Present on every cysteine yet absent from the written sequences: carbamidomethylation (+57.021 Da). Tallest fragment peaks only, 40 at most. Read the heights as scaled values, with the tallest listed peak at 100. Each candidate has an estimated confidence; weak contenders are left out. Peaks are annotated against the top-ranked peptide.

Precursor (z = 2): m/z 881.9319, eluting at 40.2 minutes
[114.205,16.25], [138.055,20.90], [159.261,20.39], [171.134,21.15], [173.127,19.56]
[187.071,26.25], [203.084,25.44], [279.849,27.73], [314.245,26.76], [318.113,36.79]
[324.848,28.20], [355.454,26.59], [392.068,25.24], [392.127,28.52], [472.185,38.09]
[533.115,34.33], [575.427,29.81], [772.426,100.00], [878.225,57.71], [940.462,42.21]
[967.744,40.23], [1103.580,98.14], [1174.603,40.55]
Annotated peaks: 1103.58 [y9], 1174.60 [y10], 187.07 [b2], 318.11 [b3], 472.19 [b5-H2O]
Call: DAMATVAPYAPVTYHR 90%
Theoretical neutral mass: 1761.8508 Da | Intensity explained: 29% | Bond coverage: 4 of 15 | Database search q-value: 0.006 | Stretches of unproven order: D1-A2, A4-V6, P8-R16

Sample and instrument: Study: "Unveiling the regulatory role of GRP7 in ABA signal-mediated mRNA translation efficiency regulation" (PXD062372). The sample was sourced from Arabidopsis thaliana. Recorded for this sample: material: seedlings, 3 days old; strain: Col-0; genotype: wild type (no FLAG tag); extract: anti-FLAG immunoprecipitate; method: in-gel digest, nanoLC-MS/MS Q Exactive. Enzyme used for proteolysis: trypsin. Fragmentation method: HCD.